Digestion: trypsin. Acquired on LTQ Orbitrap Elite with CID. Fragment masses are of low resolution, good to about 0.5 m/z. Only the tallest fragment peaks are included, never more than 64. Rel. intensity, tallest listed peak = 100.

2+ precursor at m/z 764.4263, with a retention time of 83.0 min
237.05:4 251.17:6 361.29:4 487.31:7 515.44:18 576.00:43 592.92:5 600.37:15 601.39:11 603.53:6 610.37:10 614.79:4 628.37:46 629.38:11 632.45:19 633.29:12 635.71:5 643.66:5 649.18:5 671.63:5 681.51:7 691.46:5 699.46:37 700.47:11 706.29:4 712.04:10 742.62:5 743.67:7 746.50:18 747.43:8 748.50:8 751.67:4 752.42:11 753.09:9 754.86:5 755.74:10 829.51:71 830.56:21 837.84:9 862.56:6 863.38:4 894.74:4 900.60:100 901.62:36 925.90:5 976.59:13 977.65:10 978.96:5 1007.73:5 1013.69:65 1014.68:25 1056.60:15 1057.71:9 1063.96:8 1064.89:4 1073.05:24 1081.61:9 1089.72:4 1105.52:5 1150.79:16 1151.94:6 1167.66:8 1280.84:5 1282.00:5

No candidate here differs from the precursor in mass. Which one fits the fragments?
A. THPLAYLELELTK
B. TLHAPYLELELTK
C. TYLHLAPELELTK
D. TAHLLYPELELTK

C, which is TYLHLAPELELTK. b and y ions that find a matching peak: 6 for A, 7 for B, 15 for C and 9 for D.

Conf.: 99%
Fragment ions:
ion	m/z
y8	900.60
y7	829.51
y9	1013.69
b5	628.37
y10(2+)	576.00
b6	699.46
y8 M+1	901.62
y9 M+1	1014.68
y7 M+1	830.56
y11(2+)	632.45
b4	515.44
y10	1150.79
a5	600.37
b6 M+1	700.47
b5 M+1	629.38
b5-H2O	610.37
precursor-H2O(2+)	755.74
b10	1167.66
a4	487.31
b6-H2O	681.51
y10 M+1	1151.94
y5	603.53
b11	1280.84
b11 M+1	1282.00
b12(2+)	691.46
y3	361.29